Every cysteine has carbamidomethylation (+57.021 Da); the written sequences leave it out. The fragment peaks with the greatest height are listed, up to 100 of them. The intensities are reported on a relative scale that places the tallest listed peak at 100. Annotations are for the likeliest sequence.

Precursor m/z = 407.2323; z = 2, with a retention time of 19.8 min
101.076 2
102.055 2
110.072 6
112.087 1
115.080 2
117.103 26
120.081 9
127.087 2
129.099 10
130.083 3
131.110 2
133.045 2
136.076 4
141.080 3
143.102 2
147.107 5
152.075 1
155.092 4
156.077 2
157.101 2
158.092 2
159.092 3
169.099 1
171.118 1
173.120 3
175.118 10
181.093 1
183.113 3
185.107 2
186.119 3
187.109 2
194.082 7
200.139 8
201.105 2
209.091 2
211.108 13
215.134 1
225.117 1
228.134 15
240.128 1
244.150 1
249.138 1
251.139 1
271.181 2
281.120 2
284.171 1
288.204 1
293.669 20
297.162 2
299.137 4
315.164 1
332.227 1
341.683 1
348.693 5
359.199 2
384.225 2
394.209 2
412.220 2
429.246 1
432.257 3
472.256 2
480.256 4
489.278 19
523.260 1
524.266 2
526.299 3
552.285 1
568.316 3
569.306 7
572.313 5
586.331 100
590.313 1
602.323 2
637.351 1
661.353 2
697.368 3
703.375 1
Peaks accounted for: 175.118 -> y1, 288.204 -> y2, 432.257 -> y4, 489.278 -> y5, 586.331 -> y6, 293.669 -> y6++, 228.134 -> b2, 158.092 -> y1-NH3, 472.256 -> y5-NH3, 568.316 -> y6-H2O, 569.306 -> y6-NH3, 697.368 -> y7-NH3, 348.693 -> y7-H2O++, 211.108 -> b2-NH3, 200.139 -> a2, 299.137 -> PGGS internal, 315.164 -> GGSL internal, 412.220 -> PGGSL internal, 112.087 -> imm R-NH3
Likeliest peptide: VQPGGSLR 99%
Modifications: none
Formula: C34H60N12O11
Theoretical neutral mass: 812.4505 Da
Error: -0.5 ppm
Share of listed intensity explained: 57%
Backbone bonds with an ion: 5 of 7
Precursor neutral mass: 812.450 Da
Termini: one end was not made by the enzyme
Order not fixed by the main ion series: V1-Q2, G5-S6

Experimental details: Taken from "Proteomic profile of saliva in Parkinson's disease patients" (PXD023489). The sample originates from Homo sapiens. Sample conditions: material: saliva. Digestion of the proteins employed trypsin. MS used: Q Exactive.